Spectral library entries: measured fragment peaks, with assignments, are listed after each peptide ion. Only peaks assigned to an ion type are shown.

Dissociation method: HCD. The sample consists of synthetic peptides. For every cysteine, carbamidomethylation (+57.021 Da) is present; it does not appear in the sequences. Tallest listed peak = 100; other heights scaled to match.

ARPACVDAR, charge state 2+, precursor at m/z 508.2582
112.087   2 "Imm-R-NH3";
141.102   3 "int PA-CO";
158.092   5 "y1-NH3";
169.097   5 "int PA";
175.119   13 "y1";
211.119   37 "b2-NH3";
228.146   14 "b2";
229.129   5 "y2-NH3";
246.156   100 "y2";
329.128   4 "int PAC";
344.158   3 "y3-NH3";
394.689   9 "y7++";
396.238   2 "b4";
464.226   3 "y8-NH3++";
543.226   9 "int PACVD";
556.271   4 "b5";
620.280   7 "y5";
691.316   6 "y6";
770.360   58 "b7";
788.371   31 "y7"
Chance of being right: 99%

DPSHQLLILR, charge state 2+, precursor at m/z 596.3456
110.071   11 "Imm-H";
175.119   11 "y1";
185.092   10 "a2";
213.087   5 "b2";
225.098   7 "int SH";
266.125   4 "int HQ";
271.177   2 "y2-NH3";
282.108   3 "b3-H2O";
288.203   7 "y2";
300.119   3 "b3";
304.140   4 "int PSH-H2O";
322.151   3 "int PSH";
401.287   8 "y3";
409.183   5 "a4";
419.167   3 "b4-H2O";
437.178   5 "b4";
446.790   58 "y7++";
450.210   4 "int PSHQ";
481.301   7 "y8-H2O++";
481.797   4 "y8-NH3++";
490.306   24 "y8++";
514.371   13 "y4";
529.827   9 "y9-H2O++";
538.832   100 "y9++";
563.294   3 "int PSHQL";
565.237   5 "b5";
587.341   8 "precursor-H2O++";
587.835   11 "precursor-NH3++";
627.455   26 "y5";
678.321   3 "b6";
738.488   3 "y6-NH3";
755.514   42 "y6";
791.404   3 "b7";
892.573   14 "y7";
979.606   11 "y8"
Chance of being right: 99%

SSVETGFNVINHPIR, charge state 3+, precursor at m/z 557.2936
120.081   52 "Imm-F";
147.076   17 "a2";
175.071   25 "b2";
175.119   9 "y1";
177.102   40 "int GF-CO";
201.123   19 "int VE-CO";
205.096   33 "int GF";
229.118   30 "int VE";
256.129   49 "b3-H2O";
385.255   23 "y3";
481.778   11 "y8++";
499.274   9 "y13+++";
522.314   11 "y4";
551.288   14 "precursor-H2O+++";
583.825   50 "y10++";
625.836   10 "y11-NH3++";
634.349   100 "y11++";
689.864   41 "y12-H2O++";
690.365   46 "y12-H2O++ isotope";
698.869   95 "y12++";
748.403   40 "y13++";
962.559   10 "y8"
Chance of being right: 99%

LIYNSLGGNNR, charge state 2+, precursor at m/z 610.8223
136.076   24 "Imm-Y";
175.119   4 "y1";
199.180   88 "a2";
227.175   39 "b2";
250.119   5 "int YN-CO";
278.113   16 "int YN";
347.134   7 "int YNS-H2O";
350.182   3 "y7-H2O++";
365.146   8 "int YNS";
390.238   5 "b3";
391.197   2 "int IYN";
460.224   14 "y4";
488.735   4 "y9-H2O++";
489.229   3 "y9-NH3++";
497.738   2 "y9++";
500.220   4 "y5-NH3";
517.248   70 "y5";
591.316   3 "b5";
630.332   34 "y6";
687.374   3 "b6-NH3";
699.352   3 "y7-H2O";
700.341   3 "y7-NH3";
717.364   45 "y7";
813.400   3 "y8-H2O";
814.380   7 "y8-NH3";
831.407   49 "y8";
976.461   4 "y9-H2O";
977.443   16 "y9-NH3";
994.469   100 "y9";
1107.553   4 "y10"
Chance of being right: 99%